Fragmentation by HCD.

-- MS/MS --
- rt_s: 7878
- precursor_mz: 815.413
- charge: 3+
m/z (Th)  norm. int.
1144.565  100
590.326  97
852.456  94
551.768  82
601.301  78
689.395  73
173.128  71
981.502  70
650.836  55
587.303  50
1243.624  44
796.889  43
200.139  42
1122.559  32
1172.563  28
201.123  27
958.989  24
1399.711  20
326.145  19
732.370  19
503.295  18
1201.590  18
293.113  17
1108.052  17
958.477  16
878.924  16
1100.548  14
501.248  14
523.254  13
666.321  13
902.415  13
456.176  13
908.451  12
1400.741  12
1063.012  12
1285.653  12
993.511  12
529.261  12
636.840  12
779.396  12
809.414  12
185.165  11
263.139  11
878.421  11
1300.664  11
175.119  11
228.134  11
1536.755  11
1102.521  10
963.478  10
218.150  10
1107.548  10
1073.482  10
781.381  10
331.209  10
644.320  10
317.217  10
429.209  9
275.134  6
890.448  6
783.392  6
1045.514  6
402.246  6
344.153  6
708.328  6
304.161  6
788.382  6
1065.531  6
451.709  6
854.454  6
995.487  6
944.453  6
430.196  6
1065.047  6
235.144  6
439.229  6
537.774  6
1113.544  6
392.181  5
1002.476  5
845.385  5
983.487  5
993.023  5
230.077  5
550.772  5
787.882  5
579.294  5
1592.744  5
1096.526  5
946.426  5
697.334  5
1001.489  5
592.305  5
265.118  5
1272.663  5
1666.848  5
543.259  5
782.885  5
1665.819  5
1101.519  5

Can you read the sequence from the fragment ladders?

From precursor m/z 815.413 and charge 3+, the neutral mass comes to 2443.217 Da.

The y ions, taken from the C-terminus, build up from water plus a proton (19.018):
y1 175.119: +156.101 = R
y(n) 331.209: +156.090 = perhaps R, or G + V (order unknown)
y(n) 402.246: +71.037 = A
y(n) 503.295: +101.049 = T
y(n) 590.326: +87.031 = S
y(n) 689.395: +99.069 = V
y(n) 852.456: +163.061 = Y
y(n) 981.502: +129.046 = E
y(n) 1144.565: +163.063 = Y
y(n) 1243.624: +99.059 = V
y(n) 1399.711: +156.087 = perhaps R, or G + V (order unknown)
y(n) 1665.819: +266.108 = perhaps E + H (order unknown)
From the last y ion to the intact peptide (MH+): 778.41 = residues not identified by this step

b series, N-terminal residue first, counted from a proton (1.007):
b2 201.123: +200.116 = perhaps L/I + S, or T + V (order unknown)
b4 430.196: +229.073 = perhaps D + N (order unknown)
b5 529.261: +99.065 = V
b6 666.321: +137.060 = H
b7 779.396: +113.075 = L/I
b8 908.451: +129.055 = E
b9 1045.514: +137.063 = H
b10 1102.521: +57.007 = G
b11 1201.590: +99.069 = V
b12 1300.664: +99.074 = V

The steps fix {200.116}{229.073}VHLEHGVVYEYVSTA{156.090}R, where a mass stands for residues that they leave open. L is written for L/I.

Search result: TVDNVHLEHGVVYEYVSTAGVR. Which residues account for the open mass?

- TV: calculated 200.116, observed 200.116
- DN: calculated 229.070, observed 229.073
- GV: calculated 156.090, observed 156.090
Whole peptide: calculated 2443.213 Da, measured 2443.217.

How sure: 99%
Ions assigned:
- a2, 173.128
- y1, 175.119
- b2, 201.123
- AGV internal, 228.134
- DN internal, 230.077
- VY-CO internal, 235.144
- VY internal, 263.139
- YE-CO internal, 265.118
- YE internal, 293.113
- y3, 331.209
- VYE internal, 392.181
- y4, 402.246
- b4, 430.196
- YEY internal, 456.176
- y5, 503.295
- b9++, 523.254
- b5, 529.261
- b10-NH3++, 543.259
- b10++, 551.768
- y6, 590.326
- b11-H2O++, 592.305
- b11++, 601.301
- b12++, 650.836
- b6, 666.321
- y7, 689.395
- b13++, 732.370
- b7, 779.396
- b14-H2O++, 787.882
- b14-NH3++, 788.382
- b14++, 796.889
- precursor-H2O+++, 809.414
- y8, 852.456
- b15++, 878.421
- b15++ iso1, 878.924
- b8-H2O, 890.448
- b8, 908.451
- y17++, 958.477
- y9-H2O, 963.478
- y9, 981.502
- b9, 1045.514
- y19++, 1065.047
- b10, 1102.521
- y20-H2O++, 1113.544
- y20++, 1122.559
- y10, 1144.565
- b11, 1201.590
- y11, 1243.624
- a12, 1272.663
- b12, 1300.664
- y13, 1399.711
- y15, 1665.819